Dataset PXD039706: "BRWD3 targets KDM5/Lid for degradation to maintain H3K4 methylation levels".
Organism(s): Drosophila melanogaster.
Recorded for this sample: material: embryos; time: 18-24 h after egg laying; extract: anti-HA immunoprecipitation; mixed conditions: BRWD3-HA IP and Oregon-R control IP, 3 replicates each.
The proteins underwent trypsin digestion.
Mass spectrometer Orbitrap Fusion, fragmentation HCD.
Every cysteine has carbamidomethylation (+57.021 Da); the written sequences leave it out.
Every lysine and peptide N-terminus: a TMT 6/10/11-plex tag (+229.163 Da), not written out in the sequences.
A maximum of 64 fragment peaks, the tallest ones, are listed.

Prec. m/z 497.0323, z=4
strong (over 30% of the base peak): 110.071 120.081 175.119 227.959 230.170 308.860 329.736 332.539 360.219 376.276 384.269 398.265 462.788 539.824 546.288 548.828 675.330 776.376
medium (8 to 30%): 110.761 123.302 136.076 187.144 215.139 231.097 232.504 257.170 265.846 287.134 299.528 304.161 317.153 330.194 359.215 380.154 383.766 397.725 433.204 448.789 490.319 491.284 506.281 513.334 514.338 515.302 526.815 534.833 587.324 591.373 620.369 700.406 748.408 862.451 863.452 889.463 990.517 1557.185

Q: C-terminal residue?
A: R, arginine.

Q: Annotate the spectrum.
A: immonium H 110.071; y1 175.119; internal-TI-28 187.144; internal-TI 215.139; whole tag 230.170; internal-TE 231.097; b3(3+) 265.846; y2-17 287.134; y2 304.161; b4(3+) 308.860; b2(2+) 329.736; b5(3+) 332.539; b3(2+) 398.265; y3 433.204; b4(2+) 462.788; b6-18(2+) 539.824; y4 546.288; b6(2+) 548.828; y5 675.330; y6 776.376; y7 889.463; y8 990.517

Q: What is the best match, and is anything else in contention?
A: AKHEATITELEER
Certainty: high, 99%
Other possibilities: none in contention

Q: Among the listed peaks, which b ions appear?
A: b2, b3, b4, b5 and b6.

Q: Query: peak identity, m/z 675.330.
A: Identity of m/z 675.330: y5 - the last 5 residues (ELEER), charge 1+.

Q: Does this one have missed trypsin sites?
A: 1 missed, following K2.